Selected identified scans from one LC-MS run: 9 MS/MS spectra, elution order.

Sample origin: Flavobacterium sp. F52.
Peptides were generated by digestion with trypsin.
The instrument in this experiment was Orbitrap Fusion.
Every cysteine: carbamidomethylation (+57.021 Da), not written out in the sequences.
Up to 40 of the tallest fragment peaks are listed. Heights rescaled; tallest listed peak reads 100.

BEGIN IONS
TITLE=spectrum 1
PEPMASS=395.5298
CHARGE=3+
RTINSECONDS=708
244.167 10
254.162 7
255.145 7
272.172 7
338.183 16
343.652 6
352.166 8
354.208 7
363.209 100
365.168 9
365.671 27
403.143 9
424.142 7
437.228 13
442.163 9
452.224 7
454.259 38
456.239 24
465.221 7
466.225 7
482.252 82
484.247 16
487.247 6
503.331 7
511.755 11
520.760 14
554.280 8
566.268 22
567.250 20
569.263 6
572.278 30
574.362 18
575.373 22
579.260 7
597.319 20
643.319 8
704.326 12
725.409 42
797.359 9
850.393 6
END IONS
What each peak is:
  244.167 y2
  725.409 y6
  363.209 y6++
  456.239 y8++
  520.760 y9++
  511.755 y9-H2O++
  403.143 internal-SEAD
  482.252 internal-PRPM
Candidates:
- GSEADPRPMPK [0.90]

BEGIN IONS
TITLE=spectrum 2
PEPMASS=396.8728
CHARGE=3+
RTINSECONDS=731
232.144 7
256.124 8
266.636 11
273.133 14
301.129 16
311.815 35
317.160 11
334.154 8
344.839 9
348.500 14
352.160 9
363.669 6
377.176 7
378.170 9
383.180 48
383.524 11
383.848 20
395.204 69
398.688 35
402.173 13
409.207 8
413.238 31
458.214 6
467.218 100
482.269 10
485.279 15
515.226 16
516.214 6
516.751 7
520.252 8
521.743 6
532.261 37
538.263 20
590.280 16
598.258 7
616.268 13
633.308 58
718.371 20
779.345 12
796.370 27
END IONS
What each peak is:
  590.280 y5
  718.371 y6
  538.263 y9++
Candidates:
- LDEIKEEQGK [0.90]

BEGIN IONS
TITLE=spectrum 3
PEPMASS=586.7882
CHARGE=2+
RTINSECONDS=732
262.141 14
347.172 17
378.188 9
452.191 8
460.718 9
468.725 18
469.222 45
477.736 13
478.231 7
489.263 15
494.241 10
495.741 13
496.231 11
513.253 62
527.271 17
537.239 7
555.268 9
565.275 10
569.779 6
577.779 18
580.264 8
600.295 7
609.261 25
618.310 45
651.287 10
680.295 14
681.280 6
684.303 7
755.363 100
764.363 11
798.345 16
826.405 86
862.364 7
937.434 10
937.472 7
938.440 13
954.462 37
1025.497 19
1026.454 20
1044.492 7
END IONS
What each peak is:
  262.141 y2
  489.263 y4
  618.310 y5
  755.363 y6
  378.188 y6++
  826.405 y7
  954.462 y8
  477.736 y8++
  1025.497 y9
  513.253 y9++
  347.172 b3
  555.268 b5
  684.303 b6
  798.345 b7
  1026.454 b9
  600.295 y5-H2O
  937.434 y8-NH3
  468.725 y8-H2O++
  469.222 y8-NH3++
  527.271 a5
  577.779 precursor-H2O++
  452.191 internal-AHEN
Candidates:
- FAQAHENLDK [0.99]

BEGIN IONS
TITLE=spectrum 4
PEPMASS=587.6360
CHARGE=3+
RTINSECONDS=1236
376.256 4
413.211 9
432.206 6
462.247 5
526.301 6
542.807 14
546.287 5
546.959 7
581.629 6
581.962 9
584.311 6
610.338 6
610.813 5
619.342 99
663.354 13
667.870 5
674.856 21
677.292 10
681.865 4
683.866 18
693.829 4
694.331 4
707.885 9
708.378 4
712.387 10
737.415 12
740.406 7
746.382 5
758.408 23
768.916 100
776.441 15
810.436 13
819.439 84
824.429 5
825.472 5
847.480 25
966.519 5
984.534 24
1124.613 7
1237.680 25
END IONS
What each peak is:
  376.256 y3
  737.415 y6
  542.807 y9++
  707.885 y12++
  758.408 y13++
  677.292 b6
  581.629 precursor-H2O+++
  581.962 precursor-NH3+++
Candidates:
- NMTSKDPLHFVDTKK [0.90]

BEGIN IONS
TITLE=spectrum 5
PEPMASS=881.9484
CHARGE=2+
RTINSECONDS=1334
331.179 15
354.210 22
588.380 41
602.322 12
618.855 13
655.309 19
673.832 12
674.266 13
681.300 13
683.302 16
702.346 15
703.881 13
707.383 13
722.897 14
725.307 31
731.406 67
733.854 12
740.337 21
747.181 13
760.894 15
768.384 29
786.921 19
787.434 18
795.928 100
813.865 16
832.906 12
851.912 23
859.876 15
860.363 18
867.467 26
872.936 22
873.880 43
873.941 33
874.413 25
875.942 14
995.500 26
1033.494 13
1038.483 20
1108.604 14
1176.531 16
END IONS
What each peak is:
  588.380 y5
  995.500 y8
  1108.604 y9
  618.855 y10++
  731.406 y12++
  795.928 y13++
  655.309 b6
  768.384 b7
  722.897 y12-NH3++
  786.921 y13-H2O++
  872.936 precursor-H2O++
Candidates:
- GDEPQKIEYDALTKR [0.90]

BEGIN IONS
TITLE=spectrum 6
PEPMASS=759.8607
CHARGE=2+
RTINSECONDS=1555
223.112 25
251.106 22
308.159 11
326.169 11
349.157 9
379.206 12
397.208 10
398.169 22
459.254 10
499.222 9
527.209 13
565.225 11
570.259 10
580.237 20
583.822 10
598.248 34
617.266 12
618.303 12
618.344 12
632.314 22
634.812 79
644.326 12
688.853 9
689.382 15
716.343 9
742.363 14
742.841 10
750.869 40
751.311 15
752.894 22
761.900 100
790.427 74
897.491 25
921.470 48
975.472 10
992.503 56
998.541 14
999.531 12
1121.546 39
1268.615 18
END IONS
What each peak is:
  618.344 y5
  689.382 y6
  790.427 y7
  921.470 y8
  992.503 y9
  1121.546 y10
  1268.615 y11
  634.812 y11++
  716.343 y12++
  398.169 b3
  527.209 b4
  598.248 b5
  975.472 y9-NH3
  580.237 b5-H2O
Candidates:
- SYFEAMTAEDKVK [0.99]

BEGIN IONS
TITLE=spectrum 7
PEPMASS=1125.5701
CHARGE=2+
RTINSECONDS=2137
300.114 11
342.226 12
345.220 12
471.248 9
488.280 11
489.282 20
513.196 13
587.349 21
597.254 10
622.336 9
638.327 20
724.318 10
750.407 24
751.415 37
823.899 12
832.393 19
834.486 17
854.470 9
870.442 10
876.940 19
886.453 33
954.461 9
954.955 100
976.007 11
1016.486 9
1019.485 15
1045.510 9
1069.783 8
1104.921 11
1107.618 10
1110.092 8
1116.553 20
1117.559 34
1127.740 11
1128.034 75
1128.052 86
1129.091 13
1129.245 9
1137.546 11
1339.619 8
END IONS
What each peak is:
  488.280 y4
  587.349 y5
  886.453 y8
  976.007 y18++
  750.407 b7
  1137.546 b11
  832.393 b16++
  471.248 y4-NH3
  1339.619 y12-NH3
  1116.553 precursor-H2O++
  300.114 internal-PSD
Candidates:
- ALDSLHLGSQDNLPSDVLNNK [0.90]

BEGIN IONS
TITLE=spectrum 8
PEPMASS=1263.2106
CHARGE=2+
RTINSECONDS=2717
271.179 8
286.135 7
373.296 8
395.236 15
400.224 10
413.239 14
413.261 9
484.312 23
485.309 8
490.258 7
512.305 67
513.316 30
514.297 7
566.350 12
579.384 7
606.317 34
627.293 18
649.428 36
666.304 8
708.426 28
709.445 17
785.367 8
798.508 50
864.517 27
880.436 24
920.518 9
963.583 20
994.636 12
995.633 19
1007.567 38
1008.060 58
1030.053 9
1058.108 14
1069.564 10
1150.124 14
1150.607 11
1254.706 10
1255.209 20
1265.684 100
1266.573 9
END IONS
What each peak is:
  606.317 y6
  1007.567 y21++
  1150.124 y24++
  413.239 b4
  512.305 b5
  708.426 b7
  864.517 b9
  963.583 b10
  484.312 a5
  1254.706 precursor-NH3++
  1008.060 y21++ isotope
  1255.209 precursor-NH3++ isotope
Candidates:
- LIGEVPVGVVLSGGLDTSLISSVASR [0.90]

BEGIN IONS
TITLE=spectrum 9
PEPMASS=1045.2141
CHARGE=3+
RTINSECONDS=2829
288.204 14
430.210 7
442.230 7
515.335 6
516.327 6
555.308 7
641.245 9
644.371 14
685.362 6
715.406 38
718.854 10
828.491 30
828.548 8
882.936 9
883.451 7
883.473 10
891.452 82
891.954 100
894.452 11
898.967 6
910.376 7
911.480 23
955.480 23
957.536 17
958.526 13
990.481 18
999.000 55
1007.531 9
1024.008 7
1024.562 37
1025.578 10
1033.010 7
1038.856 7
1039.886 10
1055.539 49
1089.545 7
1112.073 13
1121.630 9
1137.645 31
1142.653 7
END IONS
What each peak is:
  288.204 y2
  515.335 y4
  644.371 y5
  715.406 y6
  828.491 y7
  957.536 y8
  891.452 y16++
  955.480 y17++
  999.000 y18++
  1055.539 y19++
  1112.073 y20++
  442.230 b4
  555.308 b5
  911.480 b8
  1024.562 b9
  1137.645 b10
  882.936 y16-NH3++
  990.481 y18-NH3++
  894.452 b8-NH3
  1007.531 b9-NH3
  891.954 y16++ isotope
Candidates:
- LNVDIENLIISQPDNGEQALEIAENLIR [0.90]